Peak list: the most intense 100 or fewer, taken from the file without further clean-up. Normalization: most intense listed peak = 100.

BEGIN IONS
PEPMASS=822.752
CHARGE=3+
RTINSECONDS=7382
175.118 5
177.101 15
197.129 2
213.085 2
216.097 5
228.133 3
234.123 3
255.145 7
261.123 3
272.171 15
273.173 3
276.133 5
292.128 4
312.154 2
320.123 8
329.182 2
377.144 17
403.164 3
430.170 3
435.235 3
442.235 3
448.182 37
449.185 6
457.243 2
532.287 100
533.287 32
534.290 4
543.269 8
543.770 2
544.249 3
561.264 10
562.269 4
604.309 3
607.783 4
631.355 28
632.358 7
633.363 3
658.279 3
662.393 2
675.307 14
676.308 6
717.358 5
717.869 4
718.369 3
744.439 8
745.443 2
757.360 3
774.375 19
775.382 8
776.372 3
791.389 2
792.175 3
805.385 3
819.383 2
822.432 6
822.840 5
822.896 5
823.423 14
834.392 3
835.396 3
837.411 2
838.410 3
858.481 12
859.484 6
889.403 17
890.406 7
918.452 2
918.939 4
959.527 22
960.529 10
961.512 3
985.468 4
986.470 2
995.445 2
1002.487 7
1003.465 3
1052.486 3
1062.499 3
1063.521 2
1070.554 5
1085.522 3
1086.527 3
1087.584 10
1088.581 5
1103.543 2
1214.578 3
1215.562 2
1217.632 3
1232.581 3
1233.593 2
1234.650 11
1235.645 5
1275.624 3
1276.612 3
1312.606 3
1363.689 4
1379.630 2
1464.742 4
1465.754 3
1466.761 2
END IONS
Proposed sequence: (cam)-FDGAINVDITEFQTNLVPYPR [favoured] / FD(cam)GAINVDITEFQTNLVPYPR [outside chance]
The peaks do not settle the modification site.
Neutral mass: 2465.234 Da
Peaks accounted for for the leading candidate: 175.12 (y1), 177.10 (a1), 197.13 (internal VP), 216.10 (internal TN), 228.13 (internal IN), 255.15 (y2-NH3), 261.12 (internal PY), 272.17 (y2), 273.17 (y2 isotope), 276.13 (internal FQ), 292.13 (a2), 320.12 (b2), 329.18 (internal TNL), 377.14 (b3), 430.17 (b4-H2O), 435.24 (y3), 448.18 (b4), 449.19 (b4 isotope), 457.24 (internal VPYP), 532.29 (y4), 533.29 (y4 isotope), 534.29 (y4 2nd isotope), 561.26 (b5), 562.27 (b5 isotope), 631.36 (y5), 632.36 (y5 isotope), 633.36 (y5 2nd isotope), 658.28 (b6-NH3), 675.31 (b6), 676.31 (b6 isotope), 744.44 (y6), 745.44 (y6 isotope), 774.38 (b7), 775.38 (b7 isotope), 838.41 (y14-NH3²⁺), 858.48 (y7), 859.48 (y7 isotope), 889.40 (b8), 890.41 (b8 isotope), 959.53 (y8), 960.53 (y8 isotope), 985.47 (b9-NH3), 986.47 (b9-NH3 isotope), 1002.49 (b9), 1070.55 (y9-NH3), 1085.52 (b10-H2O), 1086.53 (b10-H2O isotope), 1087.58 (y9), 1088.58 (y9 isotope), 1103.54 (b10), 1217.63 (y10-NH3), 1232.58 (b11), 1233.59 (b11 isotope), 1234.65 (y10), 1235.65 (y10 isotope), 1363.69 (y11), 1464.74 (y12), 1465.75 (y12 isotope), 1466.76 (y12 2nd isotope)

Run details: Sample: Arabidopsis thaliana. Cleaved with trypsin.